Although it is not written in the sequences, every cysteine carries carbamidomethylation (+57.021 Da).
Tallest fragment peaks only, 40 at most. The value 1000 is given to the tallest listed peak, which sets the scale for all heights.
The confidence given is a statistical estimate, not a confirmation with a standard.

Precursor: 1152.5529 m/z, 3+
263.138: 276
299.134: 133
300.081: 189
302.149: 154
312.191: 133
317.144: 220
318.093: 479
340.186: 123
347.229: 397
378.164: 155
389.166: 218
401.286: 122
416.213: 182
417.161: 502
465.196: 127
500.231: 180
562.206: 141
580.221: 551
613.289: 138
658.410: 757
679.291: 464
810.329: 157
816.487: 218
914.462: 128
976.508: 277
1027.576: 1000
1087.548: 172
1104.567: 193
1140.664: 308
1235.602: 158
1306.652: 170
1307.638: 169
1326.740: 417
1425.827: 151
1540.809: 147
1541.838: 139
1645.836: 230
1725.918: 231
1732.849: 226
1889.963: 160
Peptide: DSDVYVMPSVSEPFGISPLEAMQCGTPTIISK
Assignment confidence: 0.90
Alternatives: none found
Theoretical neutral mass: 3454.6346 Da; Matched intensity: 66%; Cleavages seen: 14 of 31; Order not fixed by the main ion series: D1-D3, P8-I16, P18-E20, G25-T26, P27-I29, I30-K32
Ions assigned:
263.138: 276 internal VY
299.134: 133 unknown
300.081: 189 b3-H2O
302.149: 154 internal PFG
312.191: 133 internal PTI
317.144: 220 unknown
318.093: 479 b3
340.186: 123 internal PLE
347.229: 397 y3
378.164: 155 internal DVY
389.166: 218 a4
401.286: 122 unknown
416.213: 182 unknown
417.161: 502 b4
465.196: 127 internal SDVY
500.231: 180 internal PSVSE
562.206: 141 b5-H2O
580.221: 551 b5
613.289: 138 unknown
658.410: 757 y6
679.291: 464 b6
810.329: 157 b7
816.487: 218 y8
914.462: 128 y17-H2O^2+
976.508: 277 y9
1027.576: 1000 unknown
1087.548: 172 y10-NH3
1104.567: 193 y10
1140.664: 308 unknown
1235.602: 158 y11
1306.652: 170 y12
1307.638: 169 unknown
1326.740: 417 unknown
1425.827: 151 unknown
1540.809: 147 unknown
1541.838: 139 unknown
1645.836: 230 y15
1725.918: 231 unknown
1732.849: 226 y16
1889.963: 160 unknown
Likely co-fragmented peptide: STQVYGQDVWLPAETLDLIR (2+, m/z 1152.60): b3 317.144, y3 401.286, b4 416.213, y9 1027.576, y10 1140.664, y11 1326.740, y15 1725.918

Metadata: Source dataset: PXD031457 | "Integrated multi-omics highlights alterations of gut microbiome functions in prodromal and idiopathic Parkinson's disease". Conditions of this sample: organism: human gut metagenome; material: feces. Digestion enzyme: trypsin. For these measurements the instrument was Q Exactive HF.